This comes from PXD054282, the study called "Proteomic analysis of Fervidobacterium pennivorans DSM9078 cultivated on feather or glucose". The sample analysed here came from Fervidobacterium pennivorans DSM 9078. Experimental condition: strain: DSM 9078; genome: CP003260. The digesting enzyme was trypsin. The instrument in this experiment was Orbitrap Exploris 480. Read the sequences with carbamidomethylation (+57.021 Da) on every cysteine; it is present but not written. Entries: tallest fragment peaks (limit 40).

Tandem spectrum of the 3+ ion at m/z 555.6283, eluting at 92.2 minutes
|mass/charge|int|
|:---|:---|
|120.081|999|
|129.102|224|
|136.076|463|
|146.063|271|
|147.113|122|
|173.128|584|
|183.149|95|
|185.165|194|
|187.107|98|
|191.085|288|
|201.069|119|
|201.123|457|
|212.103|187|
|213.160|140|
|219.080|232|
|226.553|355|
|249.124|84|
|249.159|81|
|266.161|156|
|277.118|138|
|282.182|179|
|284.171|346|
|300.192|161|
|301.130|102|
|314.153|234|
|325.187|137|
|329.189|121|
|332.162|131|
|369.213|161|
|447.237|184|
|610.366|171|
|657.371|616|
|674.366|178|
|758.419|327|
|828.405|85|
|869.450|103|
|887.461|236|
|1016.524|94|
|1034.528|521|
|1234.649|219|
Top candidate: MSLVSIFETPLYHK
Confidence: 99%
PTMs: none
Elemental formula: C78H121N17O21S
Mass error: -0.8 ppm
Intensity explained: 82%
Backbone bonds with an ion: 10 of 13
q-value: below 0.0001
Neutral mass: 1663.863 Da
Termini: one end was not made by the enzyme
Peak labels: y1 = 147.113, y2 = 284.171, y3 = 447.237, y5 = 657.371, y5 2+ = 329.189, y6 = 758.419, y7 = 887.461, y8 = 1034.528, y10 = 1234.649, b2 = 219.080, b3 = 332.162, y1-H2O = 129.102, y2-H2O = 266.161, y7-H2O = 869.450, y8-H2O = 1016.524, b2-H2O = 201.069, b3-H2O = 314.153, a2 = 191.085, internal SL-CO = 173.128, internal LV-CO = 185.165, internal VS = 187.107, internal SL = 201.123, internal LV = 213.160, internal FE-CO = 249.124, internal FE = 277.118, internal SLV-H2O = 282.182, internal SLV = 300.192, internal YH = 301.130, immonium F = 120.081, immonium Y = 136.076